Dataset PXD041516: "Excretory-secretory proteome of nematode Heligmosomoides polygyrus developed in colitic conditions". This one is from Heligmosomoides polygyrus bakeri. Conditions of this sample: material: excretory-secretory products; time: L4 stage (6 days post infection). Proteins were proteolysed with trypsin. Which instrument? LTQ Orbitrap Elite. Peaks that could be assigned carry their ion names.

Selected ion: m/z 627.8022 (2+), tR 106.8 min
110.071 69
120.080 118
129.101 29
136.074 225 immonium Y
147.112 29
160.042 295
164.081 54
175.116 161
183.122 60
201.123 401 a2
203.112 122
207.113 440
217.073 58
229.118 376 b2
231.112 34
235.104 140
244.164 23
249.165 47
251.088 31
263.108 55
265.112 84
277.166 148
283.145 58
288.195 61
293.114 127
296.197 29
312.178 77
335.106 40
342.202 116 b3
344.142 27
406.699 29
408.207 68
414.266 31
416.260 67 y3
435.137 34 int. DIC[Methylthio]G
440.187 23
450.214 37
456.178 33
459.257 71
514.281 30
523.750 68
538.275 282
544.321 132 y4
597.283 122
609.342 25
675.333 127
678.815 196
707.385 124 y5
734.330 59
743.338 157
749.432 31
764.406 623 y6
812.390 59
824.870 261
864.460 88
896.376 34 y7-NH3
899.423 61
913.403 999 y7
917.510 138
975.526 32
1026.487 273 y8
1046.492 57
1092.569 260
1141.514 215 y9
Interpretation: LDIC[Methylthio]GYQQLR
Conf.: 0.99
Modifications: methylthio (MMTS) blocking on C4
Calculated monoisotopic mass: 1253.5897 Da
Precursor error: +0.1 ppm
Taxon: Heligmosomoides polygyrus
Stretches of unproven order: Q8-R10